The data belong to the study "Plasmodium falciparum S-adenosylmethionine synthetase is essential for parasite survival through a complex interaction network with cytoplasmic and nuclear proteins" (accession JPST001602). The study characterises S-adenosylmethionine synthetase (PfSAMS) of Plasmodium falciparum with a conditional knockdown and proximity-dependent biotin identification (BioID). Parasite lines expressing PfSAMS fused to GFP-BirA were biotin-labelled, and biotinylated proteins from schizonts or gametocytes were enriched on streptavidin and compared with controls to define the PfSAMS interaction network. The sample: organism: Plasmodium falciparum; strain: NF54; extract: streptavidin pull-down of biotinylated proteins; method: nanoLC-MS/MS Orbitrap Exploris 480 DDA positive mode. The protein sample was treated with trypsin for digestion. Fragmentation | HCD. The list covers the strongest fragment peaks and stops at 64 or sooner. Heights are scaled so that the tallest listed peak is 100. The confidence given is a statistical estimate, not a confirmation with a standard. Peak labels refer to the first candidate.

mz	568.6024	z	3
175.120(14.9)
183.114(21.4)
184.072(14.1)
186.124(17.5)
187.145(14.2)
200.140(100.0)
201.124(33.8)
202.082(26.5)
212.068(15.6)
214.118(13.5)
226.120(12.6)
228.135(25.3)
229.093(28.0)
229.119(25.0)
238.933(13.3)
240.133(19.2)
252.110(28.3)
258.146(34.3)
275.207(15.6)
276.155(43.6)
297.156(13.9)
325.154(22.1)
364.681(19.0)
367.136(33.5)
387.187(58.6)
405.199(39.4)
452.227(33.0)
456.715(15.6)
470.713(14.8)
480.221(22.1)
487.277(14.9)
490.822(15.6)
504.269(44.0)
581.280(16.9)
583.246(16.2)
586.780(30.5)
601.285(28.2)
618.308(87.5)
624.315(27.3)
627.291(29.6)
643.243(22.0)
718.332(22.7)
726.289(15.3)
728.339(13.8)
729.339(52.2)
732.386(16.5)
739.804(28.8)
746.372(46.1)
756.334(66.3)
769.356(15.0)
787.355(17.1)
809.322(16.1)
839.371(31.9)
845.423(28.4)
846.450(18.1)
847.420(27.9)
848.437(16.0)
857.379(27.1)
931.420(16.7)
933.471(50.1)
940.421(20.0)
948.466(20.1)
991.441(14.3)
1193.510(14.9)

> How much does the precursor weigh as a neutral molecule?
Neutral mass = 3 × (m/z − 1.00728) = 1702.785 Da.

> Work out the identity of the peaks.
276.155: y2 +EK; 405.199: y3 +E; 504.269: y4 +V; 618.308: y5 +N; 746.372: y6 +Q; 847.420: y7 +T; 948.466: y8 +T; 229.119: b2 +LD; 480.221: b4 +NH; 627.291: b5 +F; 756.334: b6 +E; 857.379: b7 +T; 258.146: y2-H2O; 387.187: y3-H2O; 601.285: y5-NH3; 729.339: y6-NH3; 364.681: y6-H2O++; 325.154: b3-H2O; 839.371: b7-H2O; 940.421: b8-H2O; 470.713: b8-H2O++; 201.124: a2; 452.227: a4; 728.339: a6; 186.124: NV-CO internal; 214.118: NV internal; 252.110: NH internal; 367.136: DNH internal

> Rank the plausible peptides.
LDNHFETTQNVEEK (confidence 0.99)